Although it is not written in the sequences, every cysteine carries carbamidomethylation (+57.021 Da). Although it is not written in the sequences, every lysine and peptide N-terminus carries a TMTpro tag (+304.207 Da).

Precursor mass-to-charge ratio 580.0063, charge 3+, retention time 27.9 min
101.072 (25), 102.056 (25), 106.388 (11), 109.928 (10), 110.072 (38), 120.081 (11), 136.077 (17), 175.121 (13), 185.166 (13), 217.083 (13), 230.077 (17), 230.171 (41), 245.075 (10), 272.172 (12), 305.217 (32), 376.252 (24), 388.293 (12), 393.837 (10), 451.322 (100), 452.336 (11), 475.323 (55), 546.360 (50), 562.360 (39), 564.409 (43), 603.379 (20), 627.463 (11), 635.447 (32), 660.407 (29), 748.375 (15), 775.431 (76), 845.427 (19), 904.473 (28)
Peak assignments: 451.32 -> y1 +K; 564.41 -> y2 +I; 635.45 -> y3 +A; 376.25 -> b1 +A; 475.32 -> b2 +V; 546.36 -> b3 +A; 603.38 -> b4 +G; 660.41 -> b5 +G; 775.43 -> b6 +D; 904.47 -> b7 +E; 230.08 -> int. GGD; 101.07 -> immonium Q; 102.06 -> immonium E; 305.22 -> cleaved tag
Matches:
#1 AVAGGDEQAAIK - almost certain
PTMs: only the fixed ones
Molecular formula: C63[13C]14H130N16[15N]4O24
Calculated monoisotopic mass: 1736.9918 Da
Precursor mass error: +3.0 ppm
Protein match: RanBP-type and C3HC4-type zinc finger-containing protein 1 (Rbck1, Q9WUB0)
Organism: Mus musculus

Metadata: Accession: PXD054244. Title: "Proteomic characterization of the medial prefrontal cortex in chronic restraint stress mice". The analysed material came from Mus musculus. Experimental condition: material: medial prefrontal cortex. Digestion: trypsin. The instrument in this experiment was Orbitrap Fusion Lumos.